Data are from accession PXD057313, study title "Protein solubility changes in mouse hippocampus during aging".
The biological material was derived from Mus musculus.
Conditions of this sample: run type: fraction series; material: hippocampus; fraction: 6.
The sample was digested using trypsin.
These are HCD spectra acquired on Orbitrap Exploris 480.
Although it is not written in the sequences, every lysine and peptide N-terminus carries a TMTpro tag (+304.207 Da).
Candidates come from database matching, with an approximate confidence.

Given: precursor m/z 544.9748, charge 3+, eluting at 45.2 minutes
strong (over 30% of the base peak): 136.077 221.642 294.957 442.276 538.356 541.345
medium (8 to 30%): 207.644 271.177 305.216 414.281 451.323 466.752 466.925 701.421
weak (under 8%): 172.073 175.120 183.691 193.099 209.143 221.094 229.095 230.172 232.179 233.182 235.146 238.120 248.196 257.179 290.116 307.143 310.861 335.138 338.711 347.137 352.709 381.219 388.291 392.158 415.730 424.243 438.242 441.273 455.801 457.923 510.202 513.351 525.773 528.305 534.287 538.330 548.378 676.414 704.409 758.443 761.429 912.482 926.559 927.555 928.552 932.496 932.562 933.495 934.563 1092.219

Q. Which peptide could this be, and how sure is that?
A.
1. HVYGNGYSK (99%)

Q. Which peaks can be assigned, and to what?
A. {"immonium Y": 136.077, "int(GN)": 172.073, "int(YG-CO)": 193.099, "int(YG)": 221.094, "b1++": 221.642, "int(GNG)": 229.095, "b2++": 271.177, "whole tag": 305.216, "int(YGN)": 335.138, "b3++": 352.709, "b4++": 381.219, "int(YGNG)": 392.158, "a1": 414.281, "b5++": 438.242, "b1": 442.276, "y1": 451.323, "b6++": 466.752, "a2": 513.351, "y2": 538.356, "b2": 541.345, "a3": 676.414, "y3": 701.421, "b3": 704.409, "y4": 758.443, "b4": 761.429, "y6-NH3": 912.482, "b6": 932.496, "b6 M+1": 933.495}